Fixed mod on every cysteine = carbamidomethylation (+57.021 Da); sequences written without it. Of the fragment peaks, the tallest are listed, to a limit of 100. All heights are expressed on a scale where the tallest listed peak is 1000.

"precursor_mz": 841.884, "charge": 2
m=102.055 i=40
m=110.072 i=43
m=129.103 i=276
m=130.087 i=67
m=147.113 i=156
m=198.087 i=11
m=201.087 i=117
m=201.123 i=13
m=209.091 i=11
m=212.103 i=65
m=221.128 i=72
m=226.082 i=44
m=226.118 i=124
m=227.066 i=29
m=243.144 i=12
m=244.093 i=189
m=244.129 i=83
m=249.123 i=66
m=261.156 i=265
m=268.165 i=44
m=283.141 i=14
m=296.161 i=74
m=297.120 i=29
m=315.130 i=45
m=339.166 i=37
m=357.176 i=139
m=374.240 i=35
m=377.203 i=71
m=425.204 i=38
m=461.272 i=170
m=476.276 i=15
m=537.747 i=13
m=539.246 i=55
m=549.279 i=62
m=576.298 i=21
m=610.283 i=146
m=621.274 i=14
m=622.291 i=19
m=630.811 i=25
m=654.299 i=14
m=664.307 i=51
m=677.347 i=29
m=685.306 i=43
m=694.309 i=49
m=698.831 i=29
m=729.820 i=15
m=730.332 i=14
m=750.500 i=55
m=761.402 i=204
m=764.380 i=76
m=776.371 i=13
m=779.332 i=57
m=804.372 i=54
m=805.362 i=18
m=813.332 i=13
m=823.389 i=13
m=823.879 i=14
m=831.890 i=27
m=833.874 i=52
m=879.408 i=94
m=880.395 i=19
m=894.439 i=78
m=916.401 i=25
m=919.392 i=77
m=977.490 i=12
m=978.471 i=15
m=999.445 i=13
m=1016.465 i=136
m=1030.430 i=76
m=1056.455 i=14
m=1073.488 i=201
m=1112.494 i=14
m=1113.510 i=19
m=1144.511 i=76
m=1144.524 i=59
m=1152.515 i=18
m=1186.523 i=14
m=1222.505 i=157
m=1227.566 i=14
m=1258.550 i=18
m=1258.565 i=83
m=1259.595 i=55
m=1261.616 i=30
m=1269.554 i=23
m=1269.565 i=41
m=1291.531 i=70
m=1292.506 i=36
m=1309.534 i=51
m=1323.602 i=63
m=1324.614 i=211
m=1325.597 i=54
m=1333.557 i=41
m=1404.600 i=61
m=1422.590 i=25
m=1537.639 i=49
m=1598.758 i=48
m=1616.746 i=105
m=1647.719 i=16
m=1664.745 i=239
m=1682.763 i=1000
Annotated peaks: 147.113 [y1 +K], 261.156 [y2 +N], 374.240 [y3 +L], 461.272 [y4 +S], 576.298 [y5 +D], 677.347 [y6 +T], 764.380 [y7 +S], 879.408 [y8 +D], 1016.465 [y9 +H], 1073.488 [y10 +G], 1144.524 [y11 +A], 1258.565 [y12 +N], 694.309 [y13^2+ +E], 296.161 [b3 +(-17.03)-QLA], 425.204 [b4 +E], 539.246 [b5 +N], 610.283 [b6 +A], 804.372 [b8 +GH], 919.392 [b9 +D], 1222.505 [b12 +STD], 1309.534 [b13 +S], 129.103 [y1-H2O], 130.087 [y1-NH3], 243.144 [y2-H2O], 244.129 [y2-NH3], 999.445 [y9-NH3], 1056.455 [y10-NH3], 621.274 [y12-NH3^2+], 685.306 [y13-H2O^2+], 1291.531 [b13-H2O], 1292.506 [b13-NH3], 1404.600 [b14-H2O], 268.165 [a3], 776.371 [a8], 1682.763 [precursor], 297.120 [internal AEN-H2O], 315.130 [internal AEN], 102.055 [imm E], 110.072 [imm H]
Putative IDs:
  (-17.03)-QLAENAGHDSTDSLNK, 99%
Mods: cyclisation to pyroglutamate on the N-terminus; Molecular formula: C68H107N21O29; Share of listed intensity explained: 56%; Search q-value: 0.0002; Precursor neutral mass: 1681.753 Da

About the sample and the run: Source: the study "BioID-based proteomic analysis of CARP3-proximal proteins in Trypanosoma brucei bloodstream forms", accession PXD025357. Species: Trypanosoma brucei. Recorded for this sample: material: cells; time: bloodstream form. Protease for the digest: trypsin. The instrument used was Q Exactive. Where isotope peaks gave a fragment's charge, it was converted to its singly charged m/z.